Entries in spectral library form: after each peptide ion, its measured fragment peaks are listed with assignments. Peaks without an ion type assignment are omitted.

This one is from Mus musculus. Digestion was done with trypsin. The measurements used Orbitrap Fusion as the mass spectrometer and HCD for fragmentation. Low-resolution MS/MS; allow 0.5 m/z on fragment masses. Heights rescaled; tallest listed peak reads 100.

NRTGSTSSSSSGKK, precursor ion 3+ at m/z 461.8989
129.10 87 y1-H2O
147.07 50 y1
271.06 18 b2
297.30 21 y6(2+)
332.12 27 y3
340.78 43 y7(2+)
343.72 36 b7-H2O(2+)
419.29 38 y4
506.25 69 y5
516.21 67 b5
517.17 18 b5 iso1
593.26 100 y6
594.29 19 y6 iso1
599.24 43 b6-H2O
617.24 59 b6
618.24 18 b6 iso1
680.28 100 y7
681.27 29 y7 iso1
686.24 31 b7-H2O
704.28 37 b7
767.31 59 y8
768.29 18 y8 iso1
773.29 14 b8-H2O
791.34 16 b8
Assignment confidence: 98%